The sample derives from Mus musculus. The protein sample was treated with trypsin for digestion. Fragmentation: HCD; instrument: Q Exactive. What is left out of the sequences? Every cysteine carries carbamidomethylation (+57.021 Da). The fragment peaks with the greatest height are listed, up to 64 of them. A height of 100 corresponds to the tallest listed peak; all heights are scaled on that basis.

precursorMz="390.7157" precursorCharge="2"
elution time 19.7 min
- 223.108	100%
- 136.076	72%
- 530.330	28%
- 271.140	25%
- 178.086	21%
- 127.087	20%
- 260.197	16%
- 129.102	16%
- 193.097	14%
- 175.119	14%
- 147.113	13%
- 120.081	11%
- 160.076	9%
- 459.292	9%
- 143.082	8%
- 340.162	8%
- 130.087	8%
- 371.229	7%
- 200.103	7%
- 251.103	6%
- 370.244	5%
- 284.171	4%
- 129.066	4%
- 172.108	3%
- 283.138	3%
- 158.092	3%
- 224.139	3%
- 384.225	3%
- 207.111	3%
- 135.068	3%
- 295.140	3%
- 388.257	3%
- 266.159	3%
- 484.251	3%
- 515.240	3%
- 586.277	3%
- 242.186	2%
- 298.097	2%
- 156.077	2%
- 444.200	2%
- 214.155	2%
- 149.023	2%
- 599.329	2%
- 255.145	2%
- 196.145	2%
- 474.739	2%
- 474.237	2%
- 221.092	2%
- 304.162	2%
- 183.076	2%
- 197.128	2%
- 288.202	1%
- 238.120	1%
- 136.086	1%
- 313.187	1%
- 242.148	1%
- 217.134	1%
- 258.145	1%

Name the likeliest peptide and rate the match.
SYAAQLK
Confidence: confident, 99%

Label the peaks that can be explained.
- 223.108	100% a2+
- 136.076	72% Imm-Y
- 530.330	28% y5+
- 271.140	25% internal-AAQ
- 178.086	21% ?
- 127.087	20% ?
- 260.197	16% y2+
- 129.102	16% y1-H2O+
- 193.097	14% ?
- 175.119	14% ?
- 147.113	13% y1+
- 120.081	11% ?
- 160.076	9% ?
- 459.292	9% y4+
- 143.082	8% internal-AA
- 340.162	8% ?
- 130.087	8% y1-NH3+
- 371.229	7% y3-NH3+
- 200.103	7% internal-AQ
- 251.103	6% b2+
- 370.244	5% y3-H2O+
- 284.171	4% ?
- 129.066	4% ?
- 172.108	3% internal-AQ-CO
- 283.138	3% ?
- 158.092	3% ?
- 224.139	3% ?
- 384.225	3% internal-AAQL
- 207.111	3% ?
- 135.068	3% ?
- 295.140	3% ?
- 388.257	3% y3+
- 266.159	3% ?
- 484.251	3% ?
- 515.240	3% ?
- 586.277	3% ?
- 242.186	2% y2-H2O+
- 298.097	2% ?
- 156.077	2% ?
- 444.200	2% ?
- 214.155	2% internal-QL-CO
- 149.023	2% ?
- 599.329	2% ?
- 255.145	2% ?
- 196.145	2% ?
- 474.739	2% ?
- 474.237	2% ?
- 221.092	2% ?
- 304.162	2% ?
- 183.076	2% ?
- 197.128	2% ?
- 288.202	1% ?
- 238.120	1% ?
- 136.086	1% ?
- 313.187	1% internal-AQL
- 242.148	1% internal-QL
- 217.134	1% ?
- 258.145	1% ?

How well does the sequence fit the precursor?
Referenced to the computed m/z of 390.7162, the error is -1.2 ppm.

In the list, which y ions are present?
y1, y2, y3, y4 and y5.

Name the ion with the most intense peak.
Assignment for m/z 223.108: a2+, i.e. the first 2 residues (SY), charge 1+, minus CO.